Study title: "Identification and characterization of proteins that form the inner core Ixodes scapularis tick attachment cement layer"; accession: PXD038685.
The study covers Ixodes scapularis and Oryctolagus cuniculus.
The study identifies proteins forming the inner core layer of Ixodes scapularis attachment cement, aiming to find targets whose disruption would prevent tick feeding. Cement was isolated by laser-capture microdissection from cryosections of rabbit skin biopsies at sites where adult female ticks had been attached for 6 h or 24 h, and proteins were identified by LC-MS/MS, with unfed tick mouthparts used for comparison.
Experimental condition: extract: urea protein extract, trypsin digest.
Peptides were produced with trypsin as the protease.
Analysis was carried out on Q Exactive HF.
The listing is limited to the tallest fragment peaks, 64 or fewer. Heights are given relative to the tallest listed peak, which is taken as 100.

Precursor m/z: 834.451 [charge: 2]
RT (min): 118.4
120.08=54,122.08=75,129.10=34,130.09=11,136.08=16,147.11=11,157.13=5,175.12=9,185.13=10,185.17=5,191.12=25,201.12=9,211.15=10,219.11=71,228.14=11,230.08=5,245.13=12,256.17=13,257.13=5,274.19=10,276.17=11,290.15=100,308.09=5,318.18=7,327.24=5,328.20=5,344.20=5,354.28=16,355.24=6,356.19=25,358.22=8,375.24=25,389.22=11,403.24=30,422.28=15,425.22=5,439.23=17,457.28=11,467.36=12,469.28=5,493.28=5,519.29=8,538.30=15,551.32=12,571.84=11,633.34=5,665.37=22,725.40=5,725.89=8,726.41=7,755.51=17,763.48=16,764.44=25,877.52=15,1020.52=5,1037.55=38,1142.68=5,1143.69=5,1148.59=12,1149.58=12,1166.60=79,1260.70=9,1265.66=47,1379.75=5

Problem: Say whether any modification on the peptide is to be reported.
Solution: Yes, record carbamidomethylation on C7.

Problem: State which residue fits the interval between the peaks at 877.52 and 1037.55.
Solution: Gap of 160.03 observed, consistent with residue mass 160.03 for cysteine (C) with carbamidomethylation.

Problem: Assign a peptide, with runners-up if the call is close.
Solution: FAALVEC[+57.0215]IVNEFKK (99%)

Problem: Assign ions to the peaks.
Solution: {"290.15": "b3", "1166.60": "y9", "219.11": "b2", "120.08": "imm(F)", "1265.66": "y10", "1037.55": "y8", "129.10": "y1-18", "403.24": "b4", "375.24": "a4", "191.12": "a2", "764.44": "y6", "665.37": "y5", "877.52": "y7", "422.28": "y3", "256.17": "int AAL", "1148.59": "y9-18", "1149.58": "y9-17", "551.32": "y4", "276.17": "int FK", "147.11": "y1", "130.09": "y1-17", "185.13": "int AL", "519.29": "y8(2+)", "157.13": "int AL-28", "1020.52": "y8-17", "725.40": "y12(2+)", "633.34": "y10(2+)"}

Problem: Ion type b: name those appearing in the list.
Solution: b2, b3 and b4.